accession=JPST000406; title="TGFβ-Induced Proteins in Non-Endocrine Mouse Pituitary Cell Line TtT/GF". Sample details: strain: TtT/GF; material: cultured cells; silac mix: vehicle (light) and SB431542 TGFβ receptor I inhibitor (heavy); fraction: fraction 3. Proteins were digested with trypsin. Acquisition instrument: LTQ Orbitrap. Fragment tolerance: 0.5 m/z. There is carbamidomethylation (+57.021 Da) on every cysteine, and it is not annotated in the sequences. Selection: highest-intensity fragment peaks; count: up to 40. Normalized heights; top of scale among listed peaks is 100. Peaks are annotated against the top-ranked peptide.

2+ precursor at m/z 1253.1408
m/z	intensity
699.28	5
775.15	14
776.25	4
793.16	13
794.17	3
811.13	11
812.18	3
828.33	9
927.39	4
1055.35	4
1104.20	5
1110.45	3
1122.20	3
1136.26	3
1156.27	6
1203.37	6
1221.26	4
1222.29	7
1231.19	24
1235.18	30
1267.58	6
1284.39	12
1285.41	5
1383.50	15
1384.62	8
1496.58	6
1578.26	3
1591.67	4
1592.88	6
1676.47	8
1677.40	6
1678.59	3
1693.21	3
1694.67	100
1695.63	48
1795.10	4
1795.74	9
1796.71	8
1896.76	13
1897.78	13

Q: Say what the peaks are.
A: 699.28 (y7); 828.33 (y8 +E); 927.39 (y9 +V); 1055.35 (y10 +Q); 1156.27 (y11 +T); 1284.39 (y12 +Q); 1383.50 (y13 +V); 1496.58 (y14 +L); 1694.67 (y16 +PT); 1795.74 (y17 +T); 1896.76 (y18 +T); 811.13 (b7); 1122.20 (b10 +PTL); 1221.26 (b11 +V); 793.16 (b7-H2O); 1104.20 (b10-H2O); 1203.37 (b11-H2O); 794.17 (b7-H2O M+1); 812.18 (b7 M+1); 1285.41 (y12 M+1); 1384.62 (y13 M+1); 1695.63 (y16 M+1); 1796.71 (y17 M+1); 1897.78 (y18 M+1)

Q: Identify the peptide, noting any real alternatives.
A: GYCEVTTPTLVQTQVEGGATLFK[Label:13C(6)]
Match confidence: very strong

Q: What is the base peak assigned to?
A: m/z 1694.67 = y16; the last 16 residues (PTLVQTQVEGGATLFK), charge 1+.

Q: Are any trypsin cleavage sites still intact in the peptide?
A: Missed sites: 0.